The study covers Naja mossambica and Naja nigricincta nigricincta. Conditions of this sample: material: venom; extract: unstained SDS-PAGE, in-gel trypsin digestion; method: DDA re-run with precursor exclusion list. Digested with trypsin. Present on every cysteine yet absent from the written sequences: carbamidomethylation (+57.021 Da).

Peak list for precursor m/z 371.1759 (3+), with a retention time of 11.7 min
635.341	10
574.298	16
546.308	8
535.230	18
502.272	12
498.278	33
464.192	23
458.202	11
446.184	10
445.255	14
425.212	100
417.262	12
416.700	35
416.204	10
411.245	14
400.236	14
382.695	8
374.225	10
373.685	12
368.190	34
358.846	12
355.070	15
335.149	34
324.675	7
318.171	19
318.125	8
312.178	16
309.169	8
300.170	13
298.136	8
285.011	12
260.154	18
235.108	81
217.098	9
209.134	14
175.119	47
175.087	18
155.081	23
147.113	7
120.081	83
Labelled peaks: y(1) +R (175.119); y(4)++ +STR (260.154); y(5)++ +E (324.675); y(6)++ +S (368.190); y(7)++ +N (425.212); y(4)-NH3 (502.272); y(7)-H2O++ (416.204); y(7)-NH3++ (416.700); a(2) (235.108); immonium F (120.081)
Likeliest peptide: DFNSESTRR
P(correct): 99%
Could also be: none close
Mods: none
Elemental formula: C44H70N16O18
Error: +0.4 ppm
Cleavages seen: 5 of 8
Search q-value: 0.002
Specificity: one end was not made by the enzyme
Order not fixed by the main ion series: D1-F2, S6-R8